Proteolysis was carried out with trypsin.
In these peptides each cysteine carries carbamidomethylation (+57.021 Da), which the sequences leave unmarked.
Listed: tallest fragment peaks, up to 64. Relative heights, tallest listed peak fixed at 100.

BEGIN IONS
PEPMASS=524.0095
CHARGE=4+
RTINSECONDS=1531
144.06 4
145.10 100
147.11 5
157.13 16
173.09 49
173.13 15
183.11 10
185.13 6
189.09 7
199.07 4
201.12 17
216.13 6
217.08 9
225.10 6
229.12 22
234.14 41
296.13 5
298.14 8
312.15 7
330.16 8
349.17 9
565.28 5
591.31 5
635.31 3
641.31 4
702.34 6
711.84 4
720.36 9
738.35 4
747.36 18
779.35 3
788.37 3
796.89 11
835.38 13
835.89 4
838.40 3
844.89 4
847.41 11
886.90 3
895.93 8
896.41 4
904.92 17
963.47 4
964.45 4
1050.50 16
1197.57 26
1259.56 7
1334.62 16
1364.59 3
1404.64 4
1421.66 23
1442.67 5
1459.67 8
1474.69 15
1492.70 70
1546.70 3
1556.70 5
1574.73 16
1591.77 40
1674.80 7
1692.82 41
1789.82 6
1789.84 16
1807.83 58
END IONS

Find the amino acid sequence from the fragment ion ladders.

Precursor neutral mass is 2092.009 Da (m/z 524.0095, charge state 4+).

Stepping through the y ions from the C-terminus, beginning from water plus a proton (19.018):
y1 147.11: +128.09 = K
y2 234.14: +87.03 = S
y3 349.17: +115.03 = D
y5 591.31: +242.14 = tentatively E + L/I, or K + N, order unknown
y6 720.36: +129.05 = E
y7 835.38: +115.02 = D
y8 963.47: +128.09 = K
y9 1050.50: +87.03 = S
y10 1197.57: +147.07 = F
y11 1334.62: +137.05 = H
y12 1421.66: +87.04 = S
y13 1492.70: +71.04 = A
y14 1591.77: +99.07 = V
y15 1692.82: +101.05 = T
y16 1807.83: +115.01 = D
MH+ minus the last y ion: 285.19 = a gap of unknown composition

Sequence with mass gaps: <gap 285.19>DTVASHFSKDE<gap 242.14>DSK.

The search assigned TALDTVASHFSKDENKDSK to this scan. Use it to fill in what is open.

285.19 = TAL (calculated 285.169)
242.14 = NK (calculated 242.138)
The whole peptide comes to 2092.007 Da, against 2092.009 measured.

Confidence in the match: high
Fragment annotation: 147.11 (y1), 234.14 (y2), 349.17 (y3), 591.31 (y5), 720.36 (y6), 835.38 (y7), 963.47 (y8), 1050.50 (y9), 1197.57 (y10), 1334.62 (y11), 1421.66 (y12), 1492.70 (y13), 1591.77 (y14), 1692.82 (y15), 1807.83 (y16), 173.09 (b2), 216.13 (y2-H2O), 702.34 (y6-H2O), 1404.64 (y12-NH3), 1474.69 (y13-H2O), 738.35 (y13-NH3++), 1574.73 (y14-NH3), 1674.80 (y15-H2O), 838.40 (y15-NH3++), 1789.84 (y16-H2O), 145.10 (a2), 157.13 (int. AL-CO), 173.13 (int. TV-CO), 183.11 (int. TV-H2O), 185.13 (int. AL), 189.09 (int. DT-CO), 199.07 (int. DT-H2O), 201.12 (int. TV), 217.08 (int. DT), 225.10 (int. SH), 229.12 (int. LD), 296.13 (int. ASH), 312.15 (int. LDT-H2O), 330.16 (int. LDT)